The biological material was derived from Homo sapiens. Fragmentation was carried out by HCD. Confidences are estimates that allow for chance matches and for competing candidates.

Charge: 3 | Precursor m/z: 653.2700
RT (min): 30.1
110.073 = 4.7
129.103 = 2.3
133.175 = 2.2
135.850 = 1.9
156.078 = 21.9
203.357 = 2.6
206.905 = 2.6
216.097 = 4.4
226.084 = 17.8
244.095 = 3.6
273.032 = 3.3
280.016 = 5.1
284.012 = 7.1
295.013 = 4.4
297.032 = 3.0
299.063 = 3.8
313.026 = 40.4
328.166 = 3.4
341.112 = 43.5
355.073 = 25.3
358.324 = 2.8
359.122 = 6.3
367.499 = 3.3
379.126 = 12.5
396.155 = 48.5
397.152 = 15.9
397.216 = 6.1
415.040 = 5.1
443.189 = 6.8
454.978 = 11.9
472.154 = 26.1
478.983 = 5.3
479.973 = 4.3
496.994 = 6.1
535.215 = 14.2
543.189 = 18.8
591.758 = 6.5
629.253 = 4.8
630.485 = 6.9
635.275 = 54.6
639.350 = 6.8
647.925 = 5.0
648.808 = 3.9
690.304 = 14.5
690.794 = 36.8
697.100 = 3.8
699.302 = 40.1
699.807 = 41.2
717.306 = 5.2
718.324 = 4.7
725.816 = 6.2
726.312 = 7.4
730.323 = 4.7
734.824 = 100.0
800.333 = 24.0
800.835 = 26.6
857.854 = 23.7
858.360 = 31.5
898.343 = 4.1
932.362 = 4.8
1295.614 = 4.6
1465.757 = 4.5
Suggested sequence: ENDMAQSLHSDTADDTAH, probability 99%
PTMs: none; Calculated mass: 1956.7756 Da; Share of listed intensity explained: 68%; Protein's organism: Homo sapiens; Observed mass: 1956.788 Da; Order not shown by the fragments: E1-N2, S10-T12, A13-D14, T16-A17
Interpreted peaks:
  734.824 y14(2+)
  635.275 y12(2+)
  341.112 b3-H2O
  699.807 y13(2+) iso1
  699.302 y13(2+)
  690.794 y13-NH3(2+)
  858.360 y16(2+) iso1
  800.835 y15(2+) iso1
  472.154 b4-H2O
  800.333 y15(2+)
  857.854 y16(2+)
  156.078 y1
  543.189 b5-H2O
  226.084 b2-H2O
  690.304 y13-H2O(2+)
  535.215 y10(2+)
  726.312 y14-NH3(2+)
  443.189 y4
  591.758 y11(2+)
  359.122 b3
  725.816 y14-H2O(2+)
  932.362 y9
  629.253 y6
  110.073 Imm-H
  216.097 a2
  244.095 b2
  328.166 y3